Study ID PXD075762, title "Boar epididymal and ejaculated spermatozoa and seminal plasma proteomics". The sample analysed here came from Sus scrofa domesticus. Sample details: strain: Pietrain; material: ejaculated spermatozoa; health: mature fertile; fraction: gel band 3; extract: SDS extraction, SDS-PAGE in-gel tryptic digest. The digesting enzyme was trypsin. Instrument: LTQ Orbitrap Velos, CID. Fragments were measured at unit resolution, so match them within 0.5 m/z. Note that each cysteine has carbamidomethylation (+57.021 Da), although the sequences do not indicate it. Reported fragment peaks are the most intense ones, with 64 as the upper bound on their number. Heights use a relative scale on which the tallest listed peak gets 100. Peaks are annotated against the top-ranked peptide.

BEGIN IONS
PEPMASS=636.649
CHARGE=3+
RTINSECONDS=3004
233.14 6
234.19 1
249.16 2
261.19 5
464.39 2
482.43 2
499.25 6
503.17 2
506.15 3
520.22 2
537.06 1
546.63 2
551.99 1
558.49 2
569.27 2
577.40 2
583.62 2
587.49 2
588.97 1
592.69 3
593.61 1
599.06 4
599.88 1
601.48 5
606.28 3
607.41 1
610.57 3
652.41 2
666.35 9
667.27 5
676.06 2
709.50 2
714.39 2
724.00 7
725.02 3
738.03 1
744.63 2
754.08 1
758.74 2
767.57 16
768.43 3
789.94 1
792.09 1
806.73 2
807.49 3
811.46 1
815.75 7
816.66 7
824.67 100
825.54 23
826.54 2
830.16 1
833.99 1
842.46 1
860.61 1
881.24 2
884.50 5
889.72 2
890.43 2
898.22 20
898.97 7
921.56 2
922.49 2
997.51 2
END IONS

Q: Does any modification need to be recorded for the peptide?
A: No.

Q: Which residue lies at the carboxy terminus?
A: K = lysine.

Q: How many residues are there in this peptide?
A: The peptide is 16 residues long.

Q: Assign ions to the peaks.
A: y11++ 666.35, y12++ +D 724.00, y13++ +S 767.57, y14++ +N 824.67, y15++ +F 898.22, y15+++ 599.06, b2 +IF 261.19, a2 233.14, a6 606.28

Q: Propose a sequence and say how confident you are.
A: IFNSDGPQKDCVWTIK (0.99)

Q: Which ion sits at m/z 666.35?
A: The ion at m/z 666.35 is y11++, corresponding to the last 11 residues (GPQKDCVWTIK), charge 2+.

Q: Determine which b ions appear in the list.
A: b2.

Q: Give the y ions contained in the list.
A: y11, y12, y13, y14 and y15.

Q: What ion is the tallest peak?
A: The ion y14++ accounts for m/z 824.67: the last 14 residues (NSDGPQKDCVWTIK), charge 2+.